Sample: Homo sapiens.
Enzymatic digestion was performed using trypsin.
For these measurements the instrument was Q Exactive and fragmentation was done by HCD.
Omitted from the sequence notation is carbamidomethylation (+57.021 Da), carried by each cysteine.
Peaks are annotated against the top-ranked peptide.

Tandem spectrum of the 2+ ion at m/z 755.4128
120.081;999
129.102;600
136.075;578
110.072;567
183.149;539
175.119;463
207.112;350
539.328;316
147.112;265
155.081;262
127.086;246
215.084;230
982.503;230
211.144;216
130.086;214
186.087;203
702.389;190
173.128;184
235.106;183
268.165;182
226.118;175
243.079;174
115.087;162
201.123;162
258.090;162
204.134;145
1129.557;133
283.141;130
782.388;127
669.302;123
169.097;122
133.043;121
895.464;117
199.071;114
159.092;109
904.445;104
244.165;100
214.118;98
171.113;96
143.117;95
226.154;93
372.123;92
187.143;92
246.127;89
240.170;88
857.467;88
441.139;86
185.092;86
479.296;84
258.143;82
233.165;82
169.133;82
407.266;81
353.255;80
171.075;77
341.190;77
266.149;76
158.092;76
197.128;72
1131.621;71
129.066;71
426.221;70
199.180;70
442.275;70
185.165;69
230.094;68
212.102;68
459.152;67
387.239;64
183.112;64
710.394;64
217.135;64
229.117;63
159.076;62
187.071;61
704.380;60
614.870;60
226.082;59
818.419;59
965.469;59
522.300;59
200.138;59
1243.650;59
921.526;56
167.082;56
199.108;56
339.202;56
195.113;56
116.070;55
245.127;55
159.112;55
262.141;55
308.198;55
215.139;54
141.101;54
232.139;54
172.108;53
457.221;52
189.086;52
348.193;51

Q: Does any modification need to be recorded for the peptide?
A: Negative.

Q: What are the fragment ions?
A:
| m/z | ion |
|---|---|
| 120.081 | imm. F |
| 110.072 | imm. H |
| 175.119 | y1 |
| 982.503 | y8 |
| 268.165 | b3 |
| 1129.557 | y9 |
| 782.388 | y6 |
| 669.302 | y5 |
| 895.464 | y7 |
| 171.113 | b2 |
| 143.117 | a2 |
| 240.170 | a3 |
| 158.092 | y1-NH3 |
| 426.221 | y3 |
| 965.469 | y8-NH3 |
| 348.193 | internal LFS |

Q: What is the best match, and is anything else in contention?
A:
1) LGPLFSLLNENHR (99%)